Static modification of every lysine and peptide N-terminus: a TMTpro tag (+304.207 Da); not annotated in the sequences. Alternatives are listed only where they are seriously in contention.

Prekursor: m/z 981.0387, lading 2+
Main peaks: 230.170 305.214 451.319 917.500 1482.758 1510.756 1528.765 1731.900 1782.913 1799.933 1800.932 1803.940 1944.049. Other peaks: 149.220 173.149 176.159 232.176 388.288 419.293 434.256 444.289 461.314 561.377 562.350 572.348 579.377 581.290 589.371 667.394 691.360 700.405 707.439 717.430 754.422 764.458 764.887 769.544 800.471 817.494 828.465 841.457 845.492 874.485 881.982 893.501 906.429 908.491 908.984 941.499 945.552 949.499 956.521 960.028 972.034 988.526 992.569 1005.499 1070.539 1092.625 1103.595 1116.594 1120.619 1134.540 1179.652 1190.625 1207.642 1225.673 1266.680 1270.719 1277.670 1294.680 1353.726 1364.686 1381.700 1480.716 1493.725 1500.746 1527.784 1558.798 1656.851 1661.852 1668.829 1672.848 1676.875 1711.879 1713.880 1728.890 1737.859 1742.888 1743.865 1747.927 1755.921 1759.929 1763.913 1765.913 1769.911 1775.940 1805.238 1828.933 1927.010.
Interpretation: RQQQQFSSSEK - secure
Mods: only the fixed ones
Elemental formula: C71[13C]14H139N21[15N]4O27
Backbone bonds with an ion: 10 of 10
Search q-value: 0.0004
Order not shown by the fragments: none
Fragment ions: 305.214: whole tag | 451.319: y1+ | 461.314: b1+ | 561.377: a2+ | 562.350: y2-H2O+ | 572.348: b2-NH3+ | 589.371: b2+ | 667.394: y3+ | 691.360: b9++ | 700.405: b3-NH3+ | 717.430: b3+ | 754.422: y4+ | 817.494: a4+ | 828.465: b4-NH3+ | 841.457: y5+ | 845.492: b4+ | 956.521: b5-NH3+ | 972.034: parent-H2O++ | 988.526: y6+ | 1092.625: a6+ | 1103.595: b6-NH3+ | 1116.594: y7+ | 1120.619: b6+ | 1179.652: a7+ | 1190.625: b7-NH3+ | 1207.642: b7+ | 1266.680: a8+ | 1277.670: b8-NH3+ | 1294.680: b8+ | 1364.686: b9-NH3+ | 1381.700: b9+ | 1482.758: y10-H2O+ | 1493.725: b10-NH3+ | 1500.746: y10+ | 1510.756: b10+

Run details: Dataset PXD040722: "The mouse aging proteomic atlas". Organism(s): Mus musculus. The sample: strain: C57BL/6J; genotype: wild type; mixed in run: ages 6, 15, 24 and 30 months. Cleaved with trypsin. Which instrument? Orbitrap Fusion Lumos.